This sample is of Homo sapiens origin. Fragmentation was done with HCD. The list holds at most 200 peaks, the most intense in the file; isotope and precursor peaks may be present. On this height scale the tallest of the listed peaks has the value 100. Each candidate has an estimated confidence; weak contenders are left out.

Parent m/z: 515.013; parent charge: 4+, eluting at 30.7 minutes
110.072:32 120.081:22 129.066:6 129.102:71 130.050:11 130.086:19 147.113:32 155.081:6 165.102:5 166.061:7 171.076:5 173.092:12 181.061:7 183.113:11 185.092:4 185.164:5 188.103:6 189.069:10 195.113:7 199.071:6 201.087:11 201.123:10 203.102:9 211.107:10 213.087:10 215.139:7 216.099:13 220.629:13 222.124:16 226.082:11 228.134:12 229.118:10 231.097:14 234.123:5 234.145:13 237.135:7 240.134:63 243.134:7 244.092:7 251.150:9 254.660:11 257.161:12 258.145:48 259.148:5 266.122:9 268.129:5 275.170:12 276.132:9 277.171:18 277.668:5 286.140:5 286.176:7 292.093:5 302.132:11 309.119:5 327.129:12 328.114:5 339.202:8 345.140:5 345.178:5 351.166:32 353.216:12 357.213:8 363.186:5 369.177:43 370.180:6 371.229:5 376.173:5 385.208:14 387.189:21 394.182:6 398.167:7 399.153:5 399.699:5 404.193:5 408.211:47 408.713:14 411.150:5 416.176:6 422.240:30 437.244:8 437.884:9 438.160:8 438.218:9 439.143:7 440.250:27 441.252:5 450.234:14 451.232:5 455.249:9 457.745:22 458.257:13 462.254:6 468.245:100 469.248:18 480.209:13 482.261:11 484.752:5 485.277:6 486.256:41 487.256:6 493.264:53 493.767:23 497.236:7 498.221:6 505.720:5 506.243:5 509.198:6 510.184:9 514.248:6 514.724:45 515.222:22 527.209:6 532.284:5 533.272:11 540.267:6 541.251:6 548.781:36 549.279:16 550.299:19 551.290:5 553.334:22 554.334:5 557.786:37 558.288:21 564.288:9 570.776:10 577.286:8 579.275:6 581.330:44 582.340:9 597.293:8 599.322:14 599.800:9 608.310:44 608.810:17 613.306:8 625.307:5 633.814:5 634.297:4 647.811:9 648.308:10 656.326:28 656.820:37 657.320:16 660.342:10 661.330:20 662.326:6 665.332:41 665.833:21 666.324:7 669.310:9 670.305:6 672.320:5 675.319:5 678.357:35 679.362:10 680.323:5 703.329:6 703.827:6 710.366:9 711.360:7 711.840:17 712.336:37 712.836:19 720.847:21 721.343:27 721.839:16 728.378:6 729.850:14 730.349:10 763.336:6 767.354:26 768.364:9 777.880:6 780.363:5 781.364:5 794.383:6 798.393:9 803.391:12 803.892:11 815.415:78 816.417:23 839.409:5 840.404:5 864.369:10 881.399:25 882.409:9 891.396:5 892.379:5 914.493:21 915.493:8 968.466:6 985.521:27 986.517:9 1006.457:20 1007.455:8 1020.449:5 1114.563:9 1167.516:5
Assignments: 147.11 (y1); 275.17 (y2); 422.24 (y3); 550.30 (y4); 678.36 (y5); 815.42 (y6); 408.21 (y6^2+); 914.49 (y7); 457.75 (y7^2+); 985.52 (y8); 493.26 (y8^2+); 1114.56 (y9); 557.79 (y9^2+); 608.31 (y10^2+); 665.33 (y11^2+); 729.85 (y12^2+); 258.15 (b2); 387.19 (b3); 486.26 (b4); 728.38 (b6); 129.10 (y1-18); 130.09 (y1-17); 257.16 (y2-18); 532.28 (y4-18); 533.27 (y4-17); 661.33 (y5-17); 798.39 (y6-17); 399.70 (y6-17^2+); 484.75 (y8-17^2+); 548.78 (y9-18^2+); 599.80 (y10-17^2+); 656.33 (y11-18^2+); 656.82 (y11-17^2+); 720.85 (y12-18^2+); 721.34 (y12-17^2+); 777.88 (y13-17^2+); 240.13 (b2-18); 369.18 (b3-18); 185.09 (b3-18^2+); 468.25 (b4-18); 581.33 (b5-18); 710.37 (b6-18); 711.36 (b6-17); 613.31 (b11-17^2+); 173.09 (internal EA-28); 188.10 (internal NT-28); 201.09 (internal EA); 201.12 (internal EV-28); 203.10 (internal TE-28); 211.11 (internal EV-18); 213.09 (internal TE-18); 215.14 (internal IE-28); 216.10 (internal NT); 226.08 (internal EN-18); 229.12 (internal EV); 231.10 (internal TE); 237.14 (internal VH); 243.13 (internal IE); 244.09 (internal EN); 276.13 (internal QF); 327.13 (internal ENT-18); 339.20 (internal KEV-18); 345.14 (internal ENT); 357.21 (internal KEV); 394.18 (internal HQQ); 404.19 (internal QQF); 416.18 (internal NTEA); 541.25 (internal HQQF); 110.07 (immonium H); 120.08 (immonium F); 259.15 (b2 M+1); 370.18 (b3-18 M+1); 408.71 (y6^2+ M+1); 469.25 (b4-18 M+1); 487.26 (b4 M+1); 493.77 (y8^2+ M+1); 549.28 (y9-18^2+ M+1); 558.29 (y9^2+ M+1); 608.81 (y10^2+ M+1); 657.32 (y11-17^2+ M+1); 665.83 (y11^2+ M+1); 679.36 (y5 M+1); 721.84 (y12-17^2+ M+1); 730.35 (y12^2+ M+1); 816.42 (y6 M+1); 915.49 (y7 M+1); 986.52 (y8 M+1)
Proposed peptide: EKEVIENTEAVHQQFQK, 0.99
Molecular formula: C89H141N25O31
Explained intensity: 62%
Protein match: Serpin B13 (SERPINB13, Q9UIV8)
Precursor neutral mass: 2056.023 Da